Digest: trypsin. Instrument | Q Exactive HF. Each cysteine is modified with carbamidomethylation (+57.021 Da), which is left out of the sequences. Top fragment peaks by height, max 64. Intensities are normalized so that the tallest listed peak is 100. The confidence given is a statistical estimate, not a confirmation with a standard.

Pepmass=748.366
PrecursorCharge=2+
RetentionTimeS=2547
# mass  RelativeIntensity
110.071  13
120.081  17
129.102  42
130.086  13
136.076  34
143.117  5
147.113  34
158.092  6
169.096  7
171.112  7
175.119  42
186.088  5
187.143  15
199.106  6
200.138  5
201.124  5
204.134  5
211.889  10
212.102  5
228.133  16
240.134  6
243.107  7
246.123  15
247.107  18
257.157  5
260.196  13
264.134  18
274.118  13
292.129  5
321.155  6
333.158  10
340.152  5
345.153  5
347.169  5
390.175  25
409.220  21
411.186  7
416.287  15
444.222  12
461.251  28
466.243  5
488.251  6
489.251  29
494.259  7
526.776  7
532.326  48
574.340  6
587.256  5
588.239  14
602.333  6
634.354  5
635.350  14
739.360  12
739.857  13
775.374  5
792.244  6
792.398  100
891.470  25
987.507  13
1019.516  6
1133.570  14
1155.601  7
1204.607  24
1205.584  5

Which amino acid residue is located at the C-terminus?
Arginine, i.e. R.

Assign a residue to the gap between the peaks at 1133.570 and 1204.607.
Gap: 71.037 | Match: alanine (A) | Residue mass: 71.037

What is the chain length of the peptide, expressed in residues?
12 residues long.

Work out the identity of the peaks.
y1 175.119; y3 466.243; y6 792.398; y7 891.470; y8 1019.516; y9 1133.570; y10 1204.607; b2 292.129; y1-NH3 158.092; y2-NH3 321.155; y6-NH3 775.374; b2-H2O 274.118; b3-H2O 345.153; b5-H2O 587.256; b5-NH3 588.239; a2 264.134; prec-H2O 2+ 739.360; prec-NH3 2+ 739.857; immonium Y 136.076

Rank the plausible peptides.
- QYANQVPTQQYR: 99%

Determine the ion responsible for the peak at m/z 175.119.
The peak at m/z 175.119 is the ion y1, which here means the last residue (R), charge 1+.